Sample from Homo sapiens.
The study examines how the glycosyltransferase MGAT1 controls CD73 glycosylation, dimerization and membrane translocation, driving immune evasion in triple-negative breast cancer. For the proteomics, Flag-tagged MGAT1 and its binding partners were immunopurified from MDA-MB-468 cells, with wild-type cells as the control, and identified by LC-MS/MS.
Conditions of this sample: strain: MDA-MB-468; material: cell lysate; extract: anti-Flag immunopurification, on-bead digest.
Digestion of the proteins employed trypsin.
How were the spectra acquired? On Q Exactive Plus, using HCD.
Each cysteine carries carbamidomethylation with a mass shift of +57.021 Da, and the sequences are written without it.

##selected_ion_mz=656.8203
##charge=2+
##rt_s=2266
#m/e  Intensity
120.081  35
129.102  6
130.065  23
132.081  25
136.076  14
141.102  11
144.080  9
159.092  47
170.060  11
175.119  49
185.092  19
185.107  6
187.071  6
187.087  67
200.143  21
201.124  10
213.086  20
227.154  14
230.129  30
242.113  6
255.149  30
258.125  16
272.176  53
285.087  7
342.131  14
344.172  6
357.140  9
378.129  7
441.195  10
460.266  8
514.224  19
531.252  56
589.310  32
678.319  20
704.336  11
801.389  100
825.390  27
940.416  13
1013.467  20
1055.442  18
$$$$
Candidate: WIPDPDEVWR
Chance of being right: 99%
Modifications: none
Molecular formula: C62H85N15O17
Calculated monoisotopic mass: 1311.6248 Da
Error: +1.0 ppm
Explained intensity: 39%
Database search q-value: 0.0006
Protein match: Unconventional myosin-Vb (MYO5B, Q9ULV0)
Species: Homo sapiens
Neutral mass: 1311.626 Da
Peptide ends: one end was not made by the enzyme
Peak assignments:
175.119: y1
460.266: y3
589.310: y4
704.336: y5
801.389: y6
1013.467: y8
344.172: y2-NH3
272.176: a2
342.131: PDE internal
441.195: PDEV internal
159.092: Imm-W